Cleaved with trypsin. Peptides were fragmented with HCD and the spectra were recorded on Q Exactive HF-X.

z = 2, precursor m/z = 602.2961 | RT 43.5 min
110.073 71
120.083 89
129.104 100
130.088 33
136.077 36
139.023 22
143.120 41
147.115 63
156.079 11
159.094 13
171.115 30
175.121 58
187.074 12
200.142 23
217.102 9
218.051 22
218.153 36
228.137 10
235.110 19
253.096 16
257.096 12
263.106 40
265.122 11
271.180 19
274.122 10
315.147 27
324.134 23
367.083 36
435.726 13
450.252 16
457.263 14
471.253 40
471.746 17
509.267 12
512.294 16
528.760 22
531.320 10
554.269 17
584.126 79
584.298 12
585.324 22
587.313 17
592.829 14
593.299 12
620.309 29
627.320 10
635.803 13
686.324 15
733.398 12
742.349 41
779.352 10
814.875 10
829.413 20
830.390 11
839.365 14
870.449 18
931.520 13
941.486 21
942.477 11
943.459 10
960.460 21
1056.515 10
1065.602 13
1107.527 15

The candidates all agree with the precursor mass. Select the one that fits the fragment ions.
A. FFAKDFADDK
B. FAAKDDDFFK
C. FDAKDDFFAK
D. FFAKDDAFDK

Option C. A count of matched b and y ions gives 3 for A, 3 for B, 12 for C and 3 for D.

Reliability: 99%
Ion assignments: Imm-F (120.083) | y1-H2O+ (129.104) | y1-NH3+ (130.088) | y1+ (147.115) | y2-H2O+ (200.142) | y2+ (218.153) | a2+ (235.110) | b2+ (263.106) | y7++ (435.726) | y4+ (512.294) | y9++ (528.760) | y5+ (627.320) | y6+ (742.349) | b7+ (839.365) | y7+ (870.449) | y8+ (941.486) | y9+ (1056.515)